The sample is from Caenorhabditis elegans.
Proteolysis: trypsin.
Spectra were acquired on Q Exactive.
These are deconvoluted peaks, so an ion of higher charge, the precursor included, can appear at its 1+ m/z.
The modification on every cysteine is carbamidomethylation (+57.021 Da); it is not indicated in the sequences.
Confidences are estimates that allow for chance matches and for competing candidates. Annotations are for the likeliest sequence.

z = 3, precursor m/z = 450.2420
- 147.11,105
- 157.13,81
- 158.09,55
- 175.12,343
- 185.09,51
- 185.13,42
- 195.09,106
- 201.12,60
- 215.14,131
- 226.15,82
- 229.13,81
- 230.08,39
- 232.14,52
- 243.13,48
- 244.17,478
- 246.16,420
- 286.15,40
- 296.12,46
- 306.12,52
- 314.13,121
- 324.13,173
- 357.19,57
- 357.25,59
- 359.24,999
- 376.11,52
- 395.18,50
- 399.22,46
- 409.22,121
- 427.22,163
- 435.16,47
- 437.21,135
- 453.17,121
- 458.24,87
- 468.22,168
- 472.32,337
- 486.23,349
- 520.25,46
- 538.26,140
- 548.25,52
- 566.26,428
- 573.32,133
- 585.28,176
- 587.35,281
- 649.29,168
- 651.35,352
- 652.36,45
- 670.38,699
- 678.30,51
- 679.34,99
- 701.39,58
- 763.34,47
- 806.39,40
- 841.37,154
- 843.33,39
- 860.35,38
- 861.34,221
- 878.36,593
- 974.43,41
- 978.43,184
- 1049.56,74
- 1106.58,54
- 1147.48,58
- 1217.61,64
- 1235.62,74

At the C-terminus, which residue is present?
Lysine (K).

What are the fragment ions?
[(147.11, "y1 +K"), (244.17, "y2 +P"), (357.25, "y3 +L"), (573.32, "y5 +SE"), (670.38, "y6 +P"), (1049.56, "y9 +HEI"), (1106.58, "y10 +G"), (1235.62, "y11 +E"), (243.13, "b2 +LE"), (437.21, "b4 +GH"), (566.26, "b5 +E"), (679.34, "b6 +I"), (226.15, "y2-18"), (652.36, "y6-18"), (1217.61, "y11-18"), (548.25, "b5-18"), (215.14, "a2"), (409.22, "a4"), (538.26, "a5"), (651.35, "a6"), (296.12, "int(PSE-18)"), (306.12, "int(EGH-18)"), (314.13, "int(PSE)"), (324.13, "int(EGH)"), (427.22, "int(EIPS)"), (453.17, "int(EGHE)")]

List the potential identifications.
LEGHEIPSELPK
Confidence: 99%

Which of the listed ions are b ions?
b2, b4, b5 and b6.

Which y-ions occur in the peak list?
y1, y2, y3, y5, y6, y9, y10 and y11.

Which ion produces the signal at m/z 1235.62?
The m/z 1235.62 peak is y11, meaning the last 11 residues (EGHEIPSELPK), charge 1+.

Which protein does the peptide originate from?
Receptor-mediated endocytosis 1 isoform II (Q7KFZ3), residues 801 to 812 (shared; other genes: 1).